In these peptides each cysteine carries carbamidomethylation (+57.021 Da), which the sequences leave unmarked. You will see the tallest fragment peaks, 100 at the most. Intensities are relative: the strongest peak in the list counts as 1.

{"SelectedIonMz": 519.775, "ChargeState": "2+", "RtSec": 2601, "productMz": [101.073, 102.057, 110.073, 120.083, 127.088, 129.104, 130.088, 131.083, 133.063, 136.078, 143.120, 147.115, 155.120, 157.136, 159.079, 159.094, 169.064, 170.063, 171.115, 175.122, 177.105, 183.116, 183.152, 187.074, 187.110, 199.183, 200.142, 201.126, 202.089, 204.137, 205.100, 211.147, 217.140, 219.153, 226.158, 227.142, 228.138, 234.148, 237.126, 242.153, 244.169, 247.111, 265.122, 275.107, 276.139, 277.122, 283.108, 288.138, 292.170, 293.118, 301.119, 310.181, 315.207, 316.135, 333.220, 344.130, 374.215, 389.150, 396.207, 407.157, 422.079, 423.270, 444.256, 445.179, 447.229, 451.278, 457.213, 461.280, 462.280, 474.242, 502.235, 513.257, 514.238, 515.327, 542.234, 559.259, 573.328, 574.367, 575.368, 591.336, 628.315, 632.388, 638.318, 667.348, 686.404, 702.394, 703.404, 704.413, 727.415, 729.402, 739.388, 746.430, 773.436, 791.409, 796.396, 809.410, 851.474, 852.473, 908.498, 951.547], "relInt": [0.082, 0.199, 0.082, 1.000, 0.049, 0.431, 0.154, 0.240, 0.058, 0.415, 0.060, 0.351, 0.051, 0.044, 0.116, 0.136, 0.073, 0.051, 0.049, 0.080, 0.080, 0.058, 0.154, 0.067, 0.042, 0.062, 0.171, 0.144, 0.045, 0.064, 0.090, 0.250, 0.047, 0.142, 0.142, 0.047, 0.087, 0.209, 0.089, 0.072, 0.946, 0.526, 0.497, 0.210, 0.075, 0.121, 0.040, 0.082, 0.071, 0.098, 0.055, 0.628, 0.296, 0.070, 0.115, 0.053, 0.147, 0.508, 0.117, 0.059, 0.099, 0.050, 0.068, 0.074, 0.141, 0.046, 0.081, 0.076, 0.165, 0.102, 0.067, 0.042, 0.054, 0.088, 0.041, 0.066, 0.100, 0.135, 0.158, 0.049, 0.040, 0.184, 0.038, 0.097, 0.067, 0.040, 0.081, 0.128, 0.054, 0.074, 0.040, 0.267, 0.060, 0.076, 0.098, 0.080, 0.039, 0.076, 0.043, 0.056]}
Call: EYNIGFAPK (prob. 0.99)
Molecular formula: C49H71N11O14; Explained intensity: 49%; Cleavages seen: 6 of 8; From protein: DNA primase (dnaG, A0A2X0PY11); Protein's organism: Brochothrix thermosphacta
Identified fragments: [(120.083, "immonium F"), (244.169, "y_2+"), (389.150, "b_3-H2O+"), (265.122, "a_2+"), (129.104, "y_1-H2O+"), (136.078, "immonium Y"), (147.115, "y_1+"), (315.207, "y_3+"), (746.430, "y_7+"), (275.107, "b_2-H2O+"), (102.057, "a_1+"), (632.388, "y_6+"), (200.142, "internal-NI-CO"), (462.280, "y_4+"), (130.088, "y_1-NH3+"), (226.158, "y_2-H2O+"), (293.118, "b_2+"), (205.100, "internal-GF"), (228.138, "internal-NI"), (177.105, "internal-GF-CO"), (276.139, "internal-GFA"), (729.402, "y_7-NH3+"), (502.235, "b_4-H2O+"), (559.259, "b_5-H2O+"), (143.120, "internal-IG-CO"), (407.157, "b_3+"), (171.115, "internal-IG"), (227.142, "y_2-NH3+")]
Likely also present: EGFELQVSK, charge 2, m/z 518.78; its peaks: b_2+ 187.074, y_2+ 234.148, y_3+ 333.220, y_4+ 461.280, y_5+ 574.367, y_6+ 703.404

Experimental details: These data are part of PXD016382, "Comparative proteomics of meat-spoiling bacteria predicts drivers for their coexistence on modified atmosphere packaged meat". Conditions of this sample: material: bacterial cells; medium: meat simulation medium; time: exponential growth phase. The digestion used trypsin. Instrument: Q Exactive HF-X; fragmentation: HCD.